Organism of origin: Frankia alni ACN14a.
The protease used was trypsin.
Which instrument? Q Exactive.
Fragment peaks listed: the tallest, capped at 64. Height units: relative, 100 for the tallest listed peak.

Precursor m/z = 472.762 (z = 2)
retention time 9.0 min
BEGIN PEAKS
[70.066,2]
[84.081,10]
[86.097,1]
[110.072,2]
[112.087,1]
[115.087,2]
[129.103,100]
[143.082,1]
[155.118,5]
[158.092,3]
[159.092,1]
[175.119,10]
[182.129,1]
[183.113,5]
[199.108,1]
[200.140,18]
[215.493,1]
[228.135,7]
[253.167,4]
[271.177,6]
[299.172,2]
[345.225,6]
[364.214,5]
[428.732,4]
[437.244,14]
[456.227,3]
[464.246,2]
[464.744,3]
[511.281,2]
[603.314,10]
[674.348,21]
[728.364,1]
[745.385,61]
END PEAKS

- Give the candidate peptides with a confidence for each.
  AKAAEEGLR
Match confidence: 99%

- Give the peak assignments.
  175.119 y1 | 345.225 y3 | 603.314 y5 | 674.348 y6 | 745.385 y7 | 437.244 y8++ | 200.140 b2 | 271.177 b3 | 158.092 y1-NH3 | 728.364 y7-NH3 | 428.732 y8-NH3++ | 182.129 b2-H2O | 183.113 b2-NH3 | 253.167 b3-H2O | 464.246 parent-NH3++ | 115.087 internal AA-CO | 143.082 internal AA | 84.081 imm K-NH3 | 86.097 imm L/I | 112.087 imm R-NH3

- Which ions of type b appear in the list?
  b2 and b3.

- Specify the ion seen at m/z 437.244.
  The signal at m/z 437.244 is annotated y8++: the last 8 residues (KAAEEGLR), charge 2+.